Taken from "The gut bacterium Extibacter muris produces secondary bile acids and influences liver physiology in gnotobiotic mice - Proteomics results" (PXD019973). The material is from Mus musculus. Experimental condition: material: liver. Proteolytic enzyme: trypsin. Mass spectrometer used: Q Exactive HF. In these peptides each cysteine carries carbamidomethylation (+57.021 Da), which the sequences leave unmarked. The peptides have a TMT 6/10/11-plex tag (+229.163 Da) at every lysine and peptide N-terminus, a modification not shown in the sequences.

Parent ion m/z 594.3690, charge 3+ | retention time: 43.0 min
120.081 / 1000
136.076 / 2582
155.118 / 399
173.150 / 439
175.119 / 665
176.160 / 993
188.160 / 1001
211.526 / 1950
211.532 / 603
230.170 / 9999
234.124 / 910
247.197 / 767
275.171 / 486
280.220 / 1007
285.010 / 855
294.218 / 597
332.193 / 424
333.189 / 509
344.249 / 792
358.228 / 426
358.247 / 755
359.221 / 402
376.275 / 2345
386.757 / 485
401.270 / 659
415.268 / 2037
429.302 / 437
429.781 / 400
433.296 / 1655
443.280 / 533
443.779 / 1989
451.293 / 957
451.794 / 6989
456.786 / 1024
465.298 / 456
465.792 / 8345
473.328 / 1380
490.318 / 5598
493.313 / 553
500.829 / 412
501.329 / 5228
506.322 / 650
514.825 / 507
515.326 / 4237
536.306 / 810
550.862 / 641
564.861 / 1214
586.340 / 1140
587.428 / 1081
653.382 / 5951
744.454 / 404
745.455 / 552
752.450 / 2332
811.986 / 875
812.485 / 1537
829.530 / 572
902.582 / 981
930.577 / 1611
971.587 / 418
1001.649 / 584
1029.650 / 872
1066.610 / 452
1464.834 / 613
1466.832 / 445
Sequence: KQGGTVVYGGK
Probability: 99%
Mods: only the fixed ones
Theoretical neutral mass: 1780.0816 Da
Mass error: +2.0 ppm
Explained intensity: 57%
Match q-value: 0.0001
Source protein: Alpha-aminoadipic semialdehyde dehydrogenase (Aldh7a1, Q9DBF1)
Position in protein: 390-400
Protein's organism: Mus musculus
Neutral mass: 1780.085 Da
Residues the ladder does not order: none
Fragment matches: {"intact tag": 230.170, "b5++": 465.792, "y4+": 653.382, "y3+": 490.318, "b6++": 515.326, "imm(Y)": 136.076, "y1+": 376.275, "y5+": 752.450, "b4++": 415.268, "y2+": 433.296, "b5+": 930.577, "b7++": 564.861, "b1+": 587.428, "b5-H2O++": 456.786, "a5+": 902.582, "b6+": 1029.650, "b2++": 358.247, "b6-H2O++": 506.322, "b1++": 294.218, "a6+": 1001.649, "b4+": 829.530, "b3++": 386.757, "y9+": 1066.610}